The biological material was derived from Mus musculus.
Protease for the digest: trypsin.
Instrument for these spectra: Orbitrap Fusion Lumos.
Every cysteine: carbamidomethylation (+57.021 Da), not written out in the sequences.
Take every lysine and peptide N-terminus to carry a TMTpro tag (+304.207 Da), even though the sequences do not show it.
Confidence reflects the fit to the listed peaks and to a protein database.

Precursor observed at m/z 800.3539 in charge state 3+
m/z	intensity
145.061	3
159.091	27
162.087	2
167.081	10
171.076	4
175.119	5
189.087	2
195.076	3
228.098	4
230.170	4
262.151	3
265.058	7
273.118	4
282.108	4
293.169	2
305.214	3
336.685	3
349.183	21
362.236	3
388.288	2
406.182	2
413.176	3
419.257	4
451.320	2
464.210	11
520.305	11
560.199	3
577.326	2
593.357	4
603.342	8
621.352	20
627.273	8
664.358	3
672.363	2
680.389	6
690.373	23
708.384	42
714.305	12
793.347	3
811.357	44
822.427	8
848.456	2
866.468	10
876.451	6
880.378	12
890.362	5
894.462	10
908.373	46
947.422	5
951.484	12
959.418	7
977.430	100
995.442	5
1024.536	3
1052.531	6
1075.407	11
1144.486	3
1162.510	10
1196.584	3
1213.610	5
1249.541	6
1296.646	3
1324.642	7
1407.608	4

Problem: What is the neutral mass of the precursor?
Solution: Neutral mass: 2398.040 Da; formula: (m/z − 1.00728) × 3.

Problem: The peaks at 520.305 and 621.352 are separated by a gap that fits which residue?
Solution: The interval measures 101.047 and matches threonine (T), residue mass 101.048.

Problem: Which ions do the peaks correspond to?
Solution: 977.430 y9-H3PO4 | 811.357 y7 | 708.384 b5 | 159.091 imm. W | 690.373 b5-H2O | 349.183 y3 | 621.352 b4 | 714.305 y6 | 880.378 y8-H3PO4 | 951.484 b7 | 464.210 y4 | 1075.407 y9 | 520.305 b3 | 894.462 b6 | 1162.510 y11-H3PO4 | 866.468 a6 | 603.342 b4-H2O | 627.273 y5 | 265.058 internal PS(+79.97) | 1324.642 b11 | 876.451 b6-H2O | 1052.531 b8 | 1249.541 y12-H3PO4 | 680.389 a5 | 175.119 y1 | 1407.608 y14-H3PO4 | 273.118 internal SGQ | 593.357 a4 | 171.076 internal TS-H2O | 419.257 b2 | 362.236 b1 | 262.151 y2 | 145.061 internal SG | 1196.584 b10 | 1296.646 a11 | 305.214 tag ion | 1024.536 a8 | 793.347 y7-H2O | 406.182 y7++ | 189.087 internal TS

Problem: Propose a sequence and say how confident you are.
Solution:
  GGTTSWGTSGQPS(+79.97)PSYDSSR | 0.99

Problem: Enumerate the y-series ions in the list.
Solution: y1, y2, y3, y4, y5, y6, y7 and y9.

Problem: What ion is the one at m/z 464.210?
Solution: The identity of the m/z 464.210 peak is y4: the last 4 residues (DSSR), charge 1+.